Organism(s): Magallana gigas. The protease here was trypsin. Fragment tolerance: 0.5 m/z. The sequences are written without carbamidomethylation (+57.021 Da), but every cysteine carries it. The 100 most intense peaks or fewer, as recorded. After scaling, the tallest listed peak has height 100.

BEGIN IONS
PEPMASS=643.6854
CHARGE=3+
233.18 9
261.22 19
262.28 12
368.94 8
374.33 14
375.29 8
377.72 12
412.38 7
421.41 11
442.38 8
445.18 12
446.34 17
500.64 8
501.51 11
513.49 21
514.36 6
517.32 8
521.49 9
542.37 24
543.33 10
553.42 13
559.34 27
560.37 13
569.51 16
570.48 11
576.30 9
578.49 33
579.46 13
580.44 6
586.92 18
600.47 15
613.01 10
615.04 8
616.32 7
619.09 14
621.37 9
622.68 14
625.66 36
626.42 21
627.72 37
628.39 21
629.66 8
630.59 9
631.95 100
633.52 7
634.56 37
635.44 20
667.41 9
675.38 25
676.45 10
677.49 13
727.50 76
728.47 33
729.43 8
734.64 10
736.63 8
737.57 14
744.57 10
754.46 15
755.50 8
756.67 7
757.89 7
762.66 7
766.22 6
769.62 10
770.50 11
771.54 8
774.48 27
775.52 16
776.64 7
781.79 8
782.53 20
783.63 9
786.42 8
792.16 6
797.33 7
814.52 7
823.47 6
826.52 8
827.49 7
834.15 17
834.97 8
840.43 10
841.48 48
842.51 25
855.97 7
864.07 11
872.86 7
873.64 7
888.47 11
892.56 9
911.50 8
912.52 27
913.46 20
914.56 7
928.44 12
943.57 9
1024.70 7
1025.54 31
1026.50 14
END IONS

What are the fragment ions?
ion	m/z
y4	442.38
y7	754.46
y8	841.48
y9	928.44
y10++	521.49
y11++	578.49
y12++	627.72
y13++	677.49
b5	576.30
b6	675.38
b7	774.48
b8	888.47
b9++	501.51
b14++	744.57
y8-H2O	823.47
b6 13C	676.45
y7 13C	755.50
b7 13C	775.52
y8 13C	842.51

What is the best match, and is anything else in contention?
LADYLVVNISSPNTPGLR
Reliability: 99%

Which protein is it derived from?
Dihydroorotate dehydrogenase (quinone), mitochondrial (A0A8W8JQE0), residues 205 to 222 (shared; other genes: 2).

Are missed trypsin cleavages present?
Zero.

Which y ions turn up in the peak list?
y4, y7, y8, y9, y10, y11, y12 and y13.